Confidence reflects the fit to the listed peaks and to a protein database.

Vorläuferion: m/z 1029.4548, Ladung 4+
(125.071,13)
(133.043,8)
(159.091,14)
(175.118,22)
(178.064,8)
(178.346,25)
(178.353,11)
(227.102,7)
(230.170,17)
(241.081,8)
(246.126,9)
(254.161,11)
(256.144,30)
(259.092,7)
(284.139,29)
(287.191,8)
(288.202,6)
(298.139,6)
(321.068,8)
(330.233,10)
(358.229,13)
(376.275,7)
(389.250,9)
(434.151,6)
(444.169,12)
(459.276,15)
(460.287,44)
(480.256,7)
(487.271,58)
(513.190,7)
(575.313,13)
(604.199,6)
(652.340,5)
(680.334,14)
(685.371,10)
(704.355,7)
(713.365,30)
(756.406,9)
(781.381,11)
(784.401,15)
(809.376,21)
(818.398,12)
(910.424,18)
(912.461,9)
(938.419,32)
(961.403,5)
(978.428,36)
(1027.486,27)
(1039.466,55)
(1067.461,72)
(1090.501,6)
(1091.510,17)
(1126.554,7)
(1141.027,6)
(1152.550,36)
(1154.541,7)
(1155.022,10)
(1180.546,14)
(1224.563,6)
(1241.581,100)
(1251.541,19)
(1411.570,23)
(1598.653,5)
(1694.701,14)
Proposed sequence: [TMT6plex]-GAEPEAQDVDPRPEAEEEELPWC[Carbamidomethyl]C[Carbamidomethyl]IC[Carbamidomethyl]NEDATLR (confident, 99%)
Modified residues: a TMT 6/10/11-plex tag on the N-terminus, carbamidomethylation on C23, carbamidomethylation on C24 and carbamidomethylation on C26 | Elemental formula: C168[13C]4H265N46[15N]O64S3 | Mass error: -7.1 ppm | Share of listed intensity explained: 66% | Source protein: Abscission/NoCut checkpoint regulator (ZFYVE19, Q96K21) | Taxon: Homo sapiens | Neutral mass: 4113.790 Da
Fragment matches:
(125.071,13) <unassigned>
(133.043,8) <imm. C(cam)>
(159.091,14) <imm. W>
(175.118,22) <y1>
(178.064,8) <unassigned>
(178.346,25) <unassigned>
(178.353,11) <unassigned>
(227.102,7) <internal EP>
(230.170,17) <whole tag>
(241.081,8) <internal EE-H2O>
(246.126,9) <unassigned>
(254.161,11) <internal PR>
(256.144,30) <internal PW-CO>
(259.092,7) <internal EE>
(284.139,29) <internal PW>
(287.191,8) <b1>
(288.202,6) <y2>
(298.139,6) <internal AEP>
(321.068,8) <internal C[Carbamidomethyl]C[Carbamidomethyl]>
(330.233,10) <a2>
(358.229,13) <b2>
(376.275,7) <unassigned>
(389.250,9) <y3>
(434.151,6) <internal C[Carbamidomethyl]C[Carbamidomethyl]I>
(444.169,12) <internal PWC[Carbamidomethyl]>
(459.276,15) <a3>
(460.287,44) <y4>
(480.256,7) <internal PRPE>
(487.271,58) <b3>
(513.190,7) <unassigned>
(575.313,13) <y5>
(604.199,6) <internal PWC[Carbamidomethyl]C[Carbamidomethyl]>
(652.340,5) <unassigned>
(680.334,14) <internal PRPEAE>
(685.371,10) <a5>
(704.355,7) <y6>
(713.365,30) <b5>
(756.406,9) <a6>
(781.381,11) <unassigned>
(784.401,15) <b6>
(809.376,21) <unassigned>
(818.398,12) <y7>
(910.424,18) <unassigned>
(912.461,9) <b7>
(938.419,32) <unassigned>
(961.403,5) <y8-NH3>
(978.428,36) <y8>
(1027.486,27) <b8>
(1039.466,55) <unassigned>
(1067.461,72) <unassigned>
(1090.501,6) <unassigned>
(1091.510,17) <y9>
(1126.554,7) <b9>
(1141.027,6) <unassigned>
(1152.550,36) <unassigned>
(1154.541,7) <unassigned>
(1155.022,10) <unassigned>
(1180.546,14) <unassigned>
(1224.563,6) <b10-NH3>
(1241.581,100) <b10>
(1251.541,19) <y10>
(1411.570,23) <y11>
(1598.653,5) <unassigned>
(1694.701,14) <y13>

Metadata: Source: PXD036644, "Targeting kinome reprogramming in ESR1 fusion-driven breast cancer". Species listed for the study: Homo sapiens and Mus musculus. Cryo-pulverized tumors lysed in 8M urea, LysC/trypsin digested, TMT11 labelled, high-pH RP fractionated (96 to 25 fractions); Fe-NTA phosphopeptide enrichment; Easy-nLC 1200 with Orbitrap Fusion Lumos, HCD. enzyme=trypsin. Peptide fragmentation: HCD.